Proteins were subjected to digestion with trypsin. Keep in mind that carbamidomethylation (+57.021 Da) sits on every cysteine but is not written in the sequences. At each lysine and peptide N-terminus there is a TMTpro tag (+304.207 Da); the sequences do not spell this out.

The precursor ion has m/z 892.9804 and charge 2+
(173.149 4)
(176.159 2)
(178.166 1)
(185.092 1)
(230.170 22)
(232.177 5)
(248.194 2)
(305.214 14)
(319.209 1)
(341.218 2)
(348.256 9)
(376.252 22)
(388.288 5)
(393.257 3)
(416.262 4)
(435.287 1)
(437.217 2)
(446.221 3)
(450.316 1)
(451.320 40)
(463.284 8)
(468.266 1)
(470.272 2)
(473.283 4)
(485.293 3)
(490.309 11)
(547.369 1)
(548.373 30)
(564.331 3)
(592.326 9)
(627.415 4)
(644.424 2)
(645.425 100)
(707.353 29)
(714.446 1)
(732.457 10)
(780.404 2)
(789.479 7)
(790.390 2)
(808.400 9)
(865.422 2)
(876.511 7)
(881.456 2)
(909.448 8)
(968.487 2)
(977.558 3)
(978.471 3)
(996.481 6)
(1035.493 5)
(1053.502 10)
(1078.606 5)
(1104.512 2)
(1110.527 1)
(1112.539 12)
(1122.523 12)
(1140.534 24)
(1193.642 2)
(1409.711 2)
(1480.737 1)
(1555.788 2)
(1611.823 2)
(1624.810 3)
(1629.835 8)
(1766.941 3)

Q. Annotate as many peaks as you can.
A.
mz,ion
451.32,y1+ +K
548.37,y2+ +P
645.43,y3+ +P
732.46,y4+ +S
789.48,y5+ +G
876.51,y6+ +S
977.56,y7+ +T
1078.61,y8+ +T
1193.64,y9+ +D
1409.71,y11+ +SE
376.25,b1+ +A
463.28,b2+ +S
592.33,b3+ +E
707.35,b4+ +D
808.40,b5+ +T
909.45,b6+ +T
996.48,b7+ +S
1053.50,b8+ +G
1140.53,b9+ +S
627.42,y3-H2O+
714.45,y4-H2O+
790.39,b5-H2O+
978.47,b7-H2O+
1035.49,b8-H2O+
1122.52,b9-H2O+
348.26,a1+
435.29,a2+
564.33,a3+
780.40,a5+
881.46,a6+
968.49,a7+
1112.54,a9+
185.09,internal SP
305.21,cleaved tag

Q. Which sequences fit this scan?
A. ASEDTTSGSPPK [0.99]

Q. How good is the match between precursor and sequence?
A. Taking 892.9797 as the calculated m/z, the error equals +0.8 ppm.